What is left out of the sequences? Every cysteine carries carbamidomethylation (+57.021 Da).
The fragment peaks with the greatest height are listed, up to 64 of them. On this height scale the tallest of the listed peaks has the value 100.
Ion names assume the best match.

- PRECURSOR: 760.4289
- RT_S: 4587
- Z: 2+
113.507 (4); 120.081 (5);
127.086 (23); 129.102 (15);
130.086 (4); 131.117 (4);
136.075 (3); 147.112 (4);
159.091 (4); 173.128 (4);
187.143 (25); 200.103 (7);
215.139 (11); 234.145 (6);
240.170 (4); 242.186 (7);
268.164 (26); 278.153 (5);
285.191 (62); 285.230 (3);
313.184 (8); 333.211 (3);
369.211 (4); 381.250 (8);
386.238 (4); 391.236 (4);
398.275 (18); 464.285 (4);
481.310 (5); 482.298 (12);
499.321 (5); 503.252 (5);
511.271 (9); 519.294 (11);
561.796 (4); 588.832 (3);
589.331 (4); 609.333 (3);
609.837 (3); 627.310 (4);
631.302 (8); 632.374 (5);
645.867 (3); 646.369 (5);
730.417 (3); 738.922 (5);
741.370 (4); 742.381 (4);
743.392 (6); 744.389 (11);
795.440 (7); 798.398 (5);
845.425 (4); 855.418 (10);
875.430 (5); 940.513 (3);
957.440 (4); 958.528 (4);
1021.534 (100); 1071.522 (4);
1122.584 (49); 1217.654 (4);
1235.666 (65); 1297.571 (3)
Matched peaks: {"y8": 1021.534, "y10": 1235.666, "b2": 285.191, "y9": 1122.584, "b2-NH3": 268.164, "int(LT-CO)": 187.143, "b3": 398.275, "y1-H2O": 129.102, "b4-NH3": 482.298, "y4": 519.294, "int(PEYLQL)": 744.389, "int(LT)": 215.139, "y8²⁺": 511.271, "b3-NH3": 381.250, "int(PEYLQ)": 631.302, "y6": 795.440, "b4": 499.321, "y5": 632.374, "b4-H2O": 481.310, "y2": 278.153, "y3": 391.236, "y1": 147.112, "y1-NH3": 130.086, "y10-H2O": 1217.654, "y9²⁺": 561.796, "int(K[Carbamyl]LT)": 386.238, "y10-H2O²⁺ 13C": 609.837, "Y immonium": 136.075, "y10-H2O²⁺": 609.333}
Top candidate: LK[Carbamyl]LTPEYLQLMK
Posterior probability: 0.90
Runners-up: none found
Monoisotopic mass: 1518.8480 Da
Error: -3.1 ppm
Source protein: Erlin-2 (ERLIN2, O94905)
Protein positions: 274-285
Protein's organism: Homo sapiens

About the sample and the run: Derived from Homo sapiens. Digested with trypsin. The instrument in this experiment was Orbitrap Exploris 480; ions were fragmented by HCD.